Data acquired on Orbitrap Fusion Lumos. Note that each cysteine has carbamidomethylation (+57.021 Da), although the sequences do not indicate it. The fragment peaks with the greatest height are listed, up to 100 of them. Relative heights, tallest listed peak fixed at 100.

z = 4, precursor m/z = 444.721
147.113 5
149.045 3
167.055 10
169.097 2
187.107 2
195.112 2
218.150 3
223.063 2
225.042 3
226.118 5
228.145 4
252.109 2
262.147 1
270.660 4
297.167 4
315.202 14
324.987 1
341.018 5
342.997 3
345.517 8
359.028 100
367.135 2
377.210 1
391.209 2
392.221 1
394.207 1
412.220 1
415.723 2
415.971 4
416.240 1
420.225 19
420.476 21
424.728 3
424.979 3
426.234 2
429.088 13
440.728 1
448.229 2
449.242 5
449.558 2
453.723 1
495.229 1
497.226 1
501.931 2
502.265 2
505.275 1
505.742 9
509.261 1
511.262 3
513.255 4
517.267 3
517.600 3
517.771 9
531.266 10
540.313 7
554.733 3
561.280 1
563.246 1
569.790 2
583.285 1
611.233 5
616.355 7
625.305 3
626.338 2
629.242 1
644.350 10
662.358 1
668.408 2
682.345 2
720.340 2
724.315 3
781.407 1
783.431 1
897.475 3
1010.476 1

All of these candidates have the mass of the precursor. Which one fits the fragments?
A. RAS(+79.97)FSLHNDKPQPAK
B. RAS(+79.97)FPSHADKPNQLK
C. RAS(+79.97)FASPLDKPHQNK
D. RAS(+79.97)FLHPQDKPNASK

RAS(+79.97)FSLHNDKPQPAK (A). b and y ions matched to peaks: 16 for A, 3 for B, 4 for C and 5 for D.

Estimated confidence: very likely, 95%
Interpreted peaks:
420.476,precursor-H3PO4(4+) iso1
420.225,precursor-H3PO4(4+)
315.202,y3
644.350,b6-H3PO4
531.266,b5-H3PO4
517.771,y9(2+)
505.742,b9-H3PO4(2+)
345.517,y9(3+)
540.313,y5
147.113,y1
449.242,y8(2+)
226.118,int(PQ)
611.233,b5-H2O
228.145,b2
297.167,b3-H3PO4
270.660,y5(2+)
218.150,y2
897.475,y8
554.733,b9(2+)
724.315,b6-H2O
426.234,y4-NH3
391.209,b7-H3PO4(2+)
448.229,b8-H3PO4(2+)
569.790,b10-H3PO4(2+)
682.345,b12-H3PO4(2+)
252.109,int(HN)
668.408,y6
169.097,int(PA)
367.135,int(HND)
781.407,b7-H3PO4
509.261,y9-NH3(2+)
783.431,y7
495.229,int(HNDK)
394.207,int(PQPA)
629.242,b5
262.147,y5-NH3(2+)
440.728,y8-NH3(2+)
1010.476,b9-H3PO4
392.221,y7(2+)
412.220,y11(3+)